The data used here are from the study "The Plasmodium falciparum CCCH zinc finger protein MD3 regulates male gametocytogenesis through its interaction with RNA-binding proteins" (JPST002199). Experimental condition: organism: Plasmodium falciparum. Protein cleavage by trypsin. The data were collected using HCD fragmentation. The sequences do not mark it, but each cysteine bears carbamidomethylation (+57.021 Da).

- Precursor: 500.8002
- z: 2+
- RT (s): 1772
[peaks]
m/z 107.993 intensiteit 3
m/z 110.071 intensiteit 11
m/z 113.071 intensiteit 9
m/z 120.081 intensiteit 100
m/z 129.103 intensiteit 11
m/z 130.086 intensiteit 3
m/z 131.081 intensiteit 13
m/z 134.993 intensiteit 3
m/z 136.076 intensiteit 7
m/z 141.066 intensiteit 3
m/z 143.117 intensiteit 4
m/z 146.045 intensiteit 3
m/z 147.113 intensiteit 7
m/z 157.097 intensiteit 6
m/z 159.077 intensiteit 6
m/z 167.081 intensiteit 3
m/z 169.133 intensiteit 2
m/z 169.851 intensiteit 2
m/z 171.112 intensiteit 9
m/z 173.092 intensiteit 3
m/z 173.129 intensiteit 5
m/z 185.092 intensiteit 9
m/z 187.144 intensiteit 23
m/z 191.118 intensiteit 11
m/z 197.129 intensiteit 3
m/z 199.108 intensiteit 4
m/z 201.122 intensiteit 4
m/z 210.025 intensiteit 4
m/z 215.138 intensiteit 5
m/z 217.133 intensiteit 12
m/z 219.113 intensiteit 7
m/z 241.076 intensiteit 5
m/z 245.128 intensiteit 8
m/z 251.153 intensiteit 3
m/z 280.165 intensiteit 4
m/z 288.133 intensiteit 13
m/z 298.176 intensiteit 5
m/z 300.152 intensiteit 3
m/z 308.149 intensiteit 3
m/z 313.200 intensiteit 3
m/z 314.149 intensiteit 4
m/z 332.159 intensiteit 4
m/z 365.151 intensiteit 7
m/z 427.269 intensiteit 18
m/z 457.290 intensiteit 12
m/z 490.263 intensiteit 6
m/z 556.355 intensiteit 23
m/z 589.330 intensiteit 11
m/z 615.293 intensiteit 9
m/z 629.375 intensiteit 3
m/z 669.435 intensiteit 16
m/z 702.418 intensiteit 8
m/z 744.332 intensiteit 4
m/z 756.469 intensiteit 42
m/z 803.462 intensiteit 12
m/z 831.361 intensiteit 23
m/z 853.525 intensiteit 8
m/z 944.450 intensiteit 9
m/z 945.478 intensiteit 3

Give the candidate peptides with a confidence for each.
* FPSIVGRPK, 99%

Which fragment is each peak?
147.113 is y1 | 457.290 is y4 | 556.355 is y5 | 669.435 is y6 | 756.469 is y7 | 853.525 is y8 | 427.269 is y8++ | 245.128 is b2 | 332.159 is b3 | 129.103 is y1-H2O | 130.086 is y1-NH3 | 314.149 is b3-H2O | 217.133 is a2 | 157.097 is VG internal | 167.081 is PS-H2O internal | 173.129 is SI-CO internal | 185.092 is PS internal | 201.122 is SI internal | 280.165 is PSI-H2O internal | 298.176 is PSI internal | 313.200 is VGR internal | 120.081 is imm. F